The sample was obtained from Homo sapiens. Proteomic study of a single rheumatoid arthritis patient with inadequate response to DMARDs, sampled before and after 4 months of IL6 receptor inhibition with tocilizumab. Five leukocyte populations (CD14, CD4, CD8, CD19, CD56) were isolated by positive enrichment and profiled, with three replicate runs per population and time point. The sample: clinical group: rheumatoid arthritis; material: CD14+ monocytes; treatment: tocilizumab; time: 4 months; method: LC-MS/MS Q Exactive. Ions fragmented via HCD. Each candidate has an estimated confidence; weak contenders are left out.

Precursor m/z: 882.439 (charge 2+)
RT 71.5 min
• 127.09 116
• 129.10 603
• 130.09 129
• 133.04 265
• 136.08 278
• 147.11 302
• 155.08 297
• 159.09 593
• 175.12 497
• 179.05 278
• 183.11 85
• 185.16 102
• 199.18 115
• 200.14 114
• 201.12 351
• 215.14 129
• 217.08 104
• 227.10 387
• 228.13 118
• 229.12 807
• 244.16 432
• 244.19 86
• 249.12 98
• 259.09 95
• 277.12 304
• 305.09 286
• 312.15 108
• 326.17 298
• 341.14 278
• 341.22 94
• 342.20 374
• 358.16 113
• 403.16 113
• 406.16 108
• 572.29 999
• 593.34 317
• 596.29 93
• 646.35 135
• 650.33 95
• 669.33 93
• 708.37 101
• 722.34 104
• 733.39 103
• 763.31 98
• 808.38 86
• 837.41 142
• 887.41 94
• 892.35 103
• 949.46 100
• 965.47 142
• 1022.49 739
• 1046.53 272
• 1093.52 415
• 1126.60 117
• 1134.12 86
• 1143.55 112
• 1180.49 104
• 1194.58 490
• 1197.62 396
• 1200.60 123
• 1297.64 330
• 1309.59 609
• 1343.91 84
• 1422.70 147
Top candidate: IDILDTAGQEDYAAIR, 0.99
Mods: none | Calculated monoisotopic mass: 1762.8737 Da | Explained intensity: 35% | Order taken from the database: I1-D2, Y12-I15
Assignments: y1 (175.12), y5 (593.34), y6 (708.37), y7 (837.41), y8 (965.47), y9 (1022.49), y10 (1093.52), y11 (1194.58), y12 (1309.59), y13 (1422.70), b2 (229.12), b3 (342.20), a2 (201.12), immonium Y (136.08)